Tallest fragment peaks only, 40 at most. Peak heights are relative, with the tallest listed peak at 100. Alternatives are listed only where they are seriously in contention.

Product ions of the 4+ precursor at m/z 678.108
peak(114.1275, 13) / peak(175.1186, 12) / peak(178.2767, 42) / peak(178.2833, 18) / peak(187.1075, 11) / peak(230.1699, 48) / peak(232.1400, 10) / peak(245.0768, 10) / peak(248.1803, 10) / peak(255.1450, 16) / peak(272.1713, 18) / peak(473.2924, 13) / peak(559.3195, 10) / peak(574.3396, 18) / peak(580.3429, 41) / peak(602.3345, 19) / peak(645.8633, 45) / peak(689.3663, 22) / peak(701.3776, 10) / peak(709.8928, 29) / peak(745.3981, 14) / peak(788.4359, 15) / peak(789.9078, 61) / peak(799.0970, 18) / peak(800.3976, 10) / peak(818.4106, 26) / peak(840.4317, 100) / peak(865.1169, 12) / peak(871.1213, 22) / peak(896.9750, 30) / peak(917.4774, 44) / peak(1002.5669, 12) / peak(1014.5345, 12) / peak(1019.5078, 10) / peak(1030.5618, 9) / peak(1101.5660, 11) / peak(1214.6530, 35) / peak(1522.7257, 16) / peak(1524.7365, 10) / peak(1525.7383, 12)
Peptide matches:
1. VSEK[TMT6plex]DEITC[Carbamidomethyl]QMGK[TMT6plex]WSSLPR, confident
Mods: a TMT 6/10/11-plex tag on K4, carbamidomethylation on C9 and a TMT 6/10/11-plex tag on K13 | Chemical formula: C111[13C]8H195N29[15N]2O36S2 | Explained intensity: 68% | Protein match: Complement factor H (CFH, A0A8C0S2A6) | Precursor neutral mass: 2708.403 Da | Residues the ladder does not order: V1-S2, E3-D5, G12-K13, S15-L17
Labelled peaks: 175.1186 (y1), 272.1713 (y2), 559.3195 (y5), 745.3981 (y6), 580.3429 (y8^2+), 645.8633 (y9^2+), 709.8928 (y10^2+), 789.9078 (y11^2+), 840.4317 (y12^2+), 896.9750 (y13^2+), 187.1075 (b2), 788.4359 (b5), 917.4774 (b6), 1030.5618 (b7), 255.1450 (y2-NH3), 701.3776 (y10-NH3^2+), 1002.5669 (a7), 245.0768 (internal DE), 473.2924 (internal K[TMT6plex]D), 574.3396 (internal SEK[TMT6plex]), 602.3345 (internal EK[TMT6plex]D), 689.3663 (internal SEK[TMT6plex]D), 230.1699 (tag ion)

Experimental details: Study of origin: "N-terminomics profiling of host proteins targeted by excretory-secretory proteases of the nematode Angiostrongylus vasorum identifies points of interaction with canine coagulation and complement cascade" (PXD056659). Organisms in this study: Canis lupus familiaris and Angiostrongylus vasorum. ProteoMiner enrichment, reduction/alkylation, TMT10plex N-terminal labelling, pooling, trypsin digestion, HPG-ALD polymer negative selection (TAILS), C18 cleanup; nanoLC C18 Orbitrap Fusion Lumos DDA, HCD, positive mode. Recorded for this sample: material: plasma (citrate); health: healthy; tmt channels: Angiostrongylus vasorum ESP-treated and PBS control, 5 dogs each; extract: post-polymer N-terminal peptides (TAILS). The proteins were cleaved with trypsin. Data were collected with HCD fragmentation on Orbitrap Fusion Lumos.